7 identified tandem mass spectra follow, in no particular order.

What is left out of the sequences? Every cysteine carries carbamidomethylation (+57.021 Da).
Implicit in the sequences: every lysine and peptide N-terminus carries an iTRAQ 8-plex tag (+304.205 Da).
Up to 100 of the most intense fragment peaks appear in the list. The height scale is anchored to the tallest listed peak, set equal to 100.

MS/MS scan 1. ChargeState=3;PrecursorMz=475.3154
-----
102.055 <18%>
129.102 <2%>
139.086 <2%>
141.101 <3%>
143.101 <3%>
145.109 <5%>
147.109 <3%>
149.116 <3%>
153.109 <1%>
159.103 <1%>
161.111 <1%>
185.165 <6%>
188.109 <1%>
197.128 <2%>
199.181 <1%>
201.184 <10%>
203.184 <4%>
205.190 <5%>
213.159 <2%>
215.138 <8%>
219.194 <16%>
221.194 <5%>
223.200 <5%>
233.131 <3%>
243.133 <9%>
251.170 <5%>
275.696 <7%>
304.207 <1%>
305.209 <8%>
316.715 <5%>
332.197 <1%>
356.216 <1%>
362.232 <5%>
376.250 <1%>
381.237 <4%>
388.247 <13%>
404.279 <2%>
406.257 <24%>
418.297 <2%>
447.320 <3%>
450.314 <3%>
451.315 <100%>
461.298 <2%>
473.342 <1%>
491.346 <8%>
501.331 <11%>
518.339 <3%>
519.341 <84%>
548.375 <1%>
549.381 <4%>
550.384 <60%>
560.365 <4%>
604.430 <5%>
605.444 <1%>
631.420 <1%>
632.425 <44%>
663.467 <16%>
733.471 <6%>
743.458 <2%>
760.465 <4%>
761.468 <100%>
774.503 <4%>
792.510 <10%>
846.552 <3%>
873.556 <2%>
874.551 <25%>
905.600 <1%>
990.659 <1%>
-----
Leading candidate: TLIELVK 0.99
Fragment ions:
m/z 451.32: y(1)
m/z 550.38: y(2)
m/z 275.70: y(2)++
m/z 663.47: y(3)
m/z 792.51: y(4)
m/z 905.60: y(5)
m/z 406.26: b(1)
m/z 519.34: b(2)
m/z 632.43: b(3)
m/z 761.47: b(4)
m/z 874.55: b(5)
m/z 774.50: y(4)-H2O
m/z 388.25: y(4)-NH3++
m/z 501.33: b(2)-H2O
m/z 743.46: b(4)-H2O
m/z 491.35: a(2)
m/z 604.43: a(3)
m/z 733.47: a(4)
m/z 846.55: a(5)
m/z 185.17: LV-CO internal
m/z 213.16: LV internal
m/z 215.14: IE-CO internal
m/z 243.13: IE internal
m/z 356.22: LIE internal
m/z 102.06: imm E
m/z 305.21: cleaved tag

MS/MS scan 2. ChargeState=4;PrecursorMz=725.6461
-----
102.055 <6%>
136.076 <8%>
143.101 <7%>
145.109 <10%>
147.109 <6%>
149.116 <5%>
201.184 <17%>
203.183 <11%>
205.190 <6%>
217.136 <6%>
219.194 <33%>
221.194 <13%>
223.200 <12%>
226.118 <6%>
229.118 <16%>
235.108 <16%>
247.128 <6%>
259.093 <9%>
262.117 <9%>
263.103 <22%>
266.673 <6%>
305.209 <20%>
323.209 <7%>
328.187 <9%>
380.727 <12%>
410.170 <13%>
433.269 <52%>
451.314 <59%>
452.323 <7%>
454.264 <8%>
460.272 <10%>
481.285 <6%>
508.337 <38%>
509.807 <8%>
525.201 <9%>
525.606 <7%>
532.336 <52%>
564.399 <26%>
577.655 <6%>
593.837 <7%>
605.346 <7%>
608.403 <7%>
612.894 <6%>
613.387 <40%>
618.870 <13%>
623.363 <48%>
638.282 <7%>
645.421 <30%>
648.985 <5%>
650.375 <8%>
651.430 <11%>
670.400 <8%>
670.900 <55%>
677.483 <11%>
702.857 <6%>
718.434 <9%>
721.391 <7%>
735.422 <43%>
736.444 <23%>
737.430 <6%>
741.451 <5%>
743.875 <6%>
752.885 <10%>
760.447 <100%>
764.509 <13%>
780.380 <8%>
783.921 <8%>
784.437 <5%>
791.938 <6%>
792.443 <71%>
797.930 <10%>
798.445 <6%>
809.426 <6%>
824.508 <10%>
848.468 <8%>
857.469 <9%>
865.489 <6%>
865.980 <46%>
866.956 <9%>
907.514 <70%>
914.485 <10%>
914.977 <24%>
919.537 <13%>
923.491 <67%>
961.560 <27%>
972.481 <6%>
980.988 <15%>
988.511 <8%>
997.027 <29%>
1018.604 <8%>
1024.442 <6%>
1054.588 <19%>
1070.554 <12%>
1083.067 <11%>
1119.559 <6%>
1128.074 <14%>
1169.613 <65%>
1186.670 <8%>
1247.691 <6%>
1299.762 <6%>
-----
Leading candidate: QVLDFFDFNEDGKIDGK 0.99
Fragment ions:
m/z 451.31: y(1)
m/z 508.34: y(2)
m/z 623.36: y(3)
m/z 736.44: y(4)
m/z 613.39: y(6)++
m/z 670.90: y(7)++
m/z 735.42: y(8)++
m/z 792.44: y(9)++
m/z 865.98: y(10)++
m/z 577.66: y(10)+++
m/z 923.49: y(11)++
m/z 997.03: y(12)++
m/z 1070.55: y(13)++
m/z 1128.07: y(14)++
m/z 433.27: b(1)
m/z 532.34: b(2)
m/z 645.42: b(3)
m/z 760.45: b(4)
m/z 907.51: b(5)
m/z 1054.59: b(6)
m/z 1169.61: b(7)
m/z 605.35: y(3)-H2O
m/z 718.43: y(4)-H2O
m/z 783.92: y(9)-NH3++
m/z 857.47: y(10)-NH3++
m/z 914.49: y(11)-H2O++
m/z 914.98: y(11)-NH3++
m/z 988.51: y(12)-NH3++
m/z 1119.56: y(14)-NH3++
m/z 721.39: prec-NH3++++
m/z 229.12: LD internal
m/z 235.11: DF-CO internal
m/z 262.12: FN internal
m/z 263.10: DF internal
m/z 328.19: VLD internal
m/z 410.17: DFF internal
m/z 102.06: imm E
m/z 305.21: cleaved tag

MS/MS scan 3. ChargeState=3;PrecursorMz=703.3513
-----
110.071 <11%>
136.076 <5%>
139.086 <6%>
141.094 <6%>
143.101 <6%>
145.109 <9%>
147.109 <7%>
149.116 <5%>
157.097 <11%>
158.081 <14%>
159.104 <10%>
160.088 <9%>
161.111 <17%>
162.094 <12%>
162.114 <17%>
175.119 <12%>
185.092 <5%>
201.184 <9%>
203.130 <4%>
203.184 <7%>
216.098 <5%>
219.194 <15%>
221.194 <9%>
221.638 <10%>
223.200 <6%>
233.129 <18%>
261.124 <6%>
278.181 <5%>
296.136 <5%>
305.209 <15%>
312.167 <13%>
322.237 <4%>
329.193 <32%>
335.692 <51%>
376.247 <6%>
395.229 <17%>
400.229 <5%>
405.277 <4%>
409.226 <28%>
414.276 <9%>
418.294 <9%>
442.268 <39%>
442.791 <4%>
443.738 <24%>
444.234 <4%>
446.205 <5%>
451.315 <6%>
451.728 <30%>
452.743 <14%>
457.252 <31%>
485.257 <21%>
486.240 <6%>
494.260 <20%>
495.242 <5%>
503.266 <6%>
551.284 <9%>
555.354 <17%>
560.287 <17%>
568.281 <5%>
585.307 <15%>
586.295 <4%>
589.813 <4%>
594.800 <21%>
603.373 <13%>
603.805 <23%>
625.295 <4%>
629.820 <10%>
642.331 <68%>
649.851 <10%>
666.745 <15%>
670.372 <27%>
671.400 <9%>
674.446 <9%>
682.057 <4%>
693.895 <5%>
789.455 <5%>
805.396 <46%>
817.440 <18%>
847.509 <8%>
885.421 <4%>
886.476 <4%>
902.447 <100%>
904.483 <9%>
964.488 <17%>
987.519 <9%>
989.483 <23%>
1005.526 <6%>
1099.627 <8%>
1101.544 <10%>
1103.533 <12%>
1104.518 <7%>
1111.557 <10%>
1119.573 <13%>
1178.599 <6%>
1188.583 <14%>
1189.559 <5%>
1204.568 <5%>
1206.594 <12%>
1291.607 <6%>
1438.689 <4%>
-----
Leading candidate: HIDFSTNSPYGQGAPGR 0.99
Fragment ions:
m/z 175.12: y(1)
m/z 329.19: y(3)
m/z 400.23: y(4)
m/z 457.25: y(5)
m/z 585.31: y(6)
m/z 642.33: y(7)
m/z 805.40: y(8)
m/z 902.45: y(9)
m/z 451.73: y(9)++
m/z 989.48: y(10)
m/z 495.24: y(10)++
m/z 1103.53: y(11)
m/z 1204.57: y(12)
m/z 1291.61: y(13)
m/z 1438.69: y(14)
m/z 442.27: b(1)
m/z 221.64: b(1)++
m/z 555.35: b(2)
m/z 278.18: b(2)++
m/z 670.37: b(3)
m/z 335.69: b(3)++
m/z 817.44: b(4)
m/z 409.23: b(4)++
m/z 904.48: b(5)
m/z 452.74: b(5)++
m/z 1005.53: b(6)
m/z 503.27: b(6)++
m/z 1119.57: b(7)
m/z 560.29: b(7)++
m/z 1206.59: b(8)
m/z 603.81: b(8)++
m/z 312.17: y(3)-NH3
m/z 568.28: y(6)-NH3
m/z 625.30: y(7)-NH3
m/z 885.42: y(9)-NH3
m/z 486.24: y(10)-H2O++
m/z 886.48: b(5)-H2O
m/z 443.74: b(5)-H2O++
m/z 987.52: b(6)-H2O
m/z 494.26: b(6)-H2O++
m/z 1101.54: b(7)-H2O
m/z 551.28: b(7)-H2O++
m/z 1188.58: b(8)-H2O
m/z 1189.56: b(8)-NH3
m/z 594.80: b(8)-H2O++
m/z 414.28: a(1)
m/z 789.46: a(4)
m/z 157.10: SP-CO internal
m/z 185.09: SP internal
m/z 216.10: TN internal
m/z 233.13: PY-CO internal
m/z 261.12: PY internal
m/z 446.21: PYGQ internal
m/z 110.07: imm H
m/z 136.08: imm Y

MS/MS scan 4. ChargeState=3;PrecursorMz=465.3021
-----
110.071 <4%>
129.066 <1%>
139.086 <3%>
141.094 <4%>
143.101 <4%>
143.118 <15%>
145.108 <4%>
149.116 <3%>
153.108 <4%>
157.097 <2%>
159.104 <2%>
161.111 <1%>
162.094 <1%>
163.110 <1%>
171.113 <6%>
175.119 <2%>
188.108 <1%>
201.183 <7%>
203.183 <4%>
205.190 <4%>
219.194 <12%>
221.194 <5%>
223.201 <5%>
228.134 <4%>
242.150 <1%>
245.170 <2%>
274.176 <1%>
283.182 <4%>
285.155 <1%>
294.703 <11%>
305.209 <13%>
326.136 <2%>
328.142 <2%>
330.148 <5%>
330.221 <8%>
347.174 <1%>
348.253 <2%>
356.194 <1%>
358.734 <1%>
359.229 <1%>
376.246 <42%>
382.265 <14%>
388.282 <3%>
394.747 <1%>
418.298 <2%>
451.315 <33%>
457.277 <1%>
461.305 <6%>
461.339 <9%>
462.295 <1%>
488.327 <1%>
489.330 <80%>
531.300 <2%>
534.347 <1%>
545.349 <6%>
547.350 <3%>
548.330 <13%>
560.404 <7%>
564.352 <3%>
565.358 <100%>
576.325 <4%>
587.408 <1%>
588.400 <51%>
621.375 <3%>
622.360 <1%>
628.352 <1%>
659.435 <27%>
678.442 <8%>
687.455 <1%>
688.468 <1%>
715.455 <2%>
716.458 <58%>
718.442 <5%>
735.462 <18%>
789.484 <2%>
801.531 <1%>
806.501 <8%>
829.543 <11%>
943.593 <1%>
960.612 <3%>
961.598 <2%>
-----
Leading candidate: ALVAGINK 0.99
Fragment ions:
m/z 451.32: y(1)
m/z 565.36: y(2)
m/z 283.18: y(2)++
m/z 678.44: y(3)
m/z 735.46: y(4)
m/z 806.50: y(5)
m/z 376.25: b(1)
m/z 489.33: b(2)
m/z 588.40: b(3)
m/z 659.44: b(4)
m/z 716.46: b(5)
m/z 829.54: b(6)
m/z 943.59: b(7)
m/z 547.35: y(2)-H2O
m/z 548.33: y(2)-NH3
m/z 718.44: y(4)-NH3
m/z 348.25: a(1)
m/z 461.34: a(2)
m/z 560.40: a(3)
m/z 129.07: AG internal
m/z 143.12: VA-CO internal
m/z 171.11: VA internal
m/z 228.13: IN internal
m/z 242.15: AGI internal
m/z 285.16: GIN internal
m/z 356.19: AGIN internal
m/z 305.21: cleaved tag

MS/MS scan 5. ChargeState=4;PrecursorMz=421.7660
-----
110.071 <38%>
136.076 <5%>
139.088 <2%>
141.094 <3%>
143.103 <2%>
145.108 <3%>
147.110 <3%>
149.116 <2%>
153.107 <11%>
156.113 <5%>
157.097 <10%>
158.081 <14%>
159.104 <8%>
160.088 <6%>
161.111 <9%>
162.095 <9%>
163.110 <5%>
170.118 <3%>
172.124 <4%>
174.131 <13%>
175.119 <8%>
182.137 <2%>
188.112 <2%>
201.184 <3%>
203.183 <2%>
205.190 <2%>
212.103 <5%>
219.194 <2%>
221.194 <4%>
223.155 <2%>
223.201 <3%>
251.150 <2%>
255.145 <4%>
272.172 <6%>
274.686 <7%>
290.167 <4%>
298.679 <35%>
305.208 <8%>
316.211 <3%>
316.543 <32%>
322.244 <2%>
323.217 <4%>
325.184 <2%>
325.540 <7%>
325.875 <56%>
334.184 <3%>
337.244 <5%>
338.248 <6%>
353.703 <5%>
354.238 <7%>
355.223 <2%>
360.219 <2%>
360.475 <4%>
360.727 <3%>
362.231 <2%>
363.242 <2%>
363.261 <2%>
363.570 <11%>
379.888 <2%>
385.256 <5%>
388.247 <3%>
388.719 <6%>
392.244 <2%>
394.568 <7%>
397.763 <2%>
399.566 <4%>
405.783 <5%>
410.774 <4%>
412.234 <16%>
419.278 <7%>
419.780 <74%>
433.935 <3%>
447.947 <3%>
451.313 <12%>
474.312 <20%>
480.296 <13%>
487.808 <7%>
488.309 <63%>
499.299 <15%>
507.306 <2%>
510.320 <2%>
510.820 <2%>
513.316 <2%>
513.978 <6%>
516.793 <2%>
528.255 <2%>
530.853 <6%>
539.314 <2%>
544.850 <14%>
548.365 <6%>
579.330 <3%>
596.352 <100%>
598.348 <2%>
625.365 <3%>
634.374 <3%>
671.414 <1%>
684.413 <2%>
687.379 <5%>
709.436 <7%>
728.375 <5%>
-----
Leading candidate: TKHLPNIPR 0.99
Fragment ions:
m/z 175.12: y(1)
m/z 272.17: y(2)
m/z 385.26: y(3)
m/z 499.30: y(4)
m/z 596.35: y(5)
m/z 298.68: y(5)++
m/z 709.44: y(6)
m/z 355.22: y(6)++
m/z 419.78: b(2)++
m/z 488.31: b(3)++
m/z 325.88: b(3)+++
m/z 544.85: b(4)++
m/z 363.57: b(4)+++
m/z 433.94: b(6)+++
m/z 255.15: y(2)-NH3
m/z 579.33: y(5)-NH3
m/z 290.17: y(5)-NH3++
m/z 410.77: b(2)-H2O++
m/z 212.10: PN internal
m/z 223.16: HL-CO internal
m/z 251.15: HL internal
m/z 325.18: LPN internal
m/z 110.07: imm H

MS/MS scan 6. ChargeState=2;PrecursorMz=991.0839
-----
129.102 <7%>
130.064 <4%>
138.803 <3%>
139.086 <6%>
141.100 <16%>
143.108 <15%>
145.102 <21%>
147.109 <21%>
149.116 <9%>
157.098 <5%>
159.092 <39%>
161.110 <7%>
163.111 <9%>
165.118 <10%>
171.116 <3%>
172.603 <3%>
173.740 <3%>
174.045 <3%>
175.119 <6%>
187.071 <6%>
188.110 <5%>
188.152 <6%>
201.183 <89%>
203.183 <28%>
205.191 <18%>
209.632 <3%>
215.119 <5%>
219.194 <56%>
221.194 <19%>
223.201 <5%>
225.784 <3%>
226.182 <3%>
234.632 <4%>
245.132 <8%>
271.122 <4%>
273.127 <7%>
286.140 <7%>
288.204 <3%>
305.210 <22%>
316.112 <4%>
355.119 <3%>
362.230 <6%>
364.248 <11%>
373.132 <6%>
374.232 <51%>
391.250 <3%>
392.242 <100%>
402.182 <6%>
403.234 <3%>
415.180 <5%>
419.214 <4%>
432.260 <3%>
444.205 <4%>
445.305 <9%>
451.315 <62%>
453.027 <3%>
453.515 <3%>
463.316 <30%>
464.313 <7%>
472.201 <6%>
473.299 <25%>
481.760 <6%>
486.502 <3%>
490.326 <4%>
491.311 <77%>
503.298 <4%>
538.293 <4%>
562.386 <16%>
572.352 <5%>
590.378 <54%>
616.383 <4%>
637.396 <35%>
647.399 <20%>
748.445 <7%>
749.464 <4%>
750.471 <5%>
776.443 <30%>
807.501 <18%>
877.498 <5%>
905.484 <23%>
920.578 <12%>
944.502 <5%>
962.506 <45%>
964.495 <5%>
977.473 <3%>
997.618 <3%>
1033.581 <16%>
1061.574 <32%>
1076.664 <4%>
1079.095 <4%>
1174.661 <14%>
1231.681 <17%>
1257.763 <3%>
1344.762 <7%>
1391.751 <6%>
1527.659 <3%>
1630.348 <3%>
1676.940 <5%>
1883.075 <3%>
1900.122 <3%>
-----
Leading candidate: SVVGEEGVLGLWK 0.99
Fragment ions:
m/z 451.32: y(1)
m/z 637.40: y(2)
m/z 750.47: y(3)
m/z 807.50: y(4)
m/z 920.58: y(5)
m/z 1076.66: y(7)
m/z 392.24: b(1)
m/z 491.31: b(2)
m/z 590.38: b(3)
m/z 647.40: b(4)
m/z 776.44: b(5)
m/z 905.48: b(6)
m/z 962.51: b(7)
m/z 1061.57: b(8)
m/z 1174.66: b(9)
m/z 1231.68: b(10)
m/z 1344.76: b(11)
m/z 473.30: b(2)-H2O
m/z 944.50: b(7)-H2O
m/z 364.25: a(1)
m/z 463.32: a(2)
m/z 562.39: a(3)
m/z 748.45: a(5)
m/z 1033.58: a(8)
m/z 129.10: VG-CO internal
m/z 157.10: VG internal
m/z 187.07: GE internal
m/z 286.14: VGE internal
m/z 316.11: GEE internal
m/z 373.13: GEEG internal
m/z 415.18: VGEE internal
m/z 159.09: imm W
m/z 305.21: cleaved tag

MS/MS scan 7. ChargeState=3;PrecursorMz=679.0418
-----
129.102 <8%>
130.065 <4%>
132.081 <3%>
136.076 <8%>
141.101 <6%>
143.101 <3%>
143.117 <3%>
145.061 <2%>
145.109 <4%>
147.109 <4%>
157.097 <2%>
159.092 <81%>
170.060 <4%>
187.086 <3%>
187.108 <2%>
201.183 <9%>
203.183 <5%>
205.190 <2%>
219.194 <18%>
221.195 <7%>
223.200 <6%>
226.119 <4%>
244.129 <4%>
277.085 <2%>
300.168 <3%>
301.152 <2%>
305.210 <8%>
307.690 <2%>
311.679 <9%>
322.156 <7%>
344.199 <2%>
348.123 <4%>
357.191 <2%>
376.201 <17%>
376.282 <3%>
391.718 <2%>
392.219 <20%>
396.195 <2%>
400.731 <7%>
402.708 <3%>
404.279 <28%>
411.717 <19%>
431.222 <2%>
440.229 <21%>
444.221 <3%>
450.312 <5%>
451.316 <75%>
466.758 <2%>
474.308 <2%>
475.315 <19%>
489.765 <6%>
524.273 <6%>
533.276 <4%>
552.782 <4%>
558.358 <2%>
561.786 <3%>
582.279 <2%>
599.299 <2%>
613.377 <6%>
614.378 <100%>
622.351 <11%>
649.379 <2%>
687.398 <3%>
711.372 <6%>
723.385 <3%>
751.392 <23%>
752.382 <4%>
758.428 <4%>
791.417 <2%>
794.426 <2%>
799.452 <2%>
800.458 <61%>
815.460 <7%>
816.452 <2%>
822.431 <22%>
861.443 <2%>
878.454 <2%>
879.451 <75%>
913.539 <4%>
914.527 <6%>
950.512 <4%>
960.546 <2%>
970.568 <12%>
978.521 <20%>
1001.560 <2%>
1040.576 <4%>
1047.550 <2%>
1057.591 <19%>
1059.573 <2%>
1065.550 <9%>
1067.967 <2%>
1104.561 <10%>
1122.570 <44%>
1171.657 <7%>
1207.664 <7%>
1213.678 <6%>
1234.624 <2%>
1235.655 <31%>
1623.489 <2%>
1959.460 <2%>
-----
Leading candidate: VAM[Oxidation]EAGVSGLWYK 0.99
Fragment ions:
m/z 451.32: y(1)
m/z 614.38: y(2)
m/z 307.69: y(2)++
m/z 800.46: y(3)
m/z 400.73: y(3)++
m/z 913.54: y(4)
m/z 970.57: y(5)
m/z 1057.59: y(6)
m/z 1213.68: y(8)
m/z 404.28: b(1)
m/z 475.32: b(2)
m/z 622.35: b(3)
m/z 751.39: b(4)
m/z 822.43: b(5)
m/z 879.45: b(6)
m/z 978.52: b(7)
m/z 1065.55: b(8)
m/z 1122.57: b(9)
m/z 1235.66: b(10)
m/z 392.22: y(3)-NH3++
m/z 1040.58: y(6)-NH3
m/z 687.40: b(4)-CH4SO
m/z 758.43: b(5)-CH4SO
m/z 861.44: b(6)-H2O
m/z 1104.56: b(9)-H2O
m/z 1171.66: b(10)-CH4SO
m/z 376.28: a(1)
m/z 1207.66: a(10)
m/z 129.10: GV-CO internal
m/z 145.06: SG internal
m/z 157.10: GV internal
m/z 187.11: VS internal
m/z 226.12: GVS-H2O internal
m/z 244.13: GVS internal
m/z 277.09: M[Oxidation]E internal
m/z 300.17: LW internal
m/z 348.12: AM[Oxidation]E internal
m/z 357.19: GLW internal
m/z 444.22: SGLW internal
m/z 136.08: imm Y
m/z 159.09: imm W
m/z 305.21: cleaved tag

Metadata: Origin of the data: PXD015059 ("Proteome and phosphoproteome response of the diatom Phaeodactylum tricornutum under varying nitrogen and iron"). Sample source (organism): Phaeodactylum tricornutum. Protease for the digest: trypsin. Data acquired on LTQ Orbitrap Velos.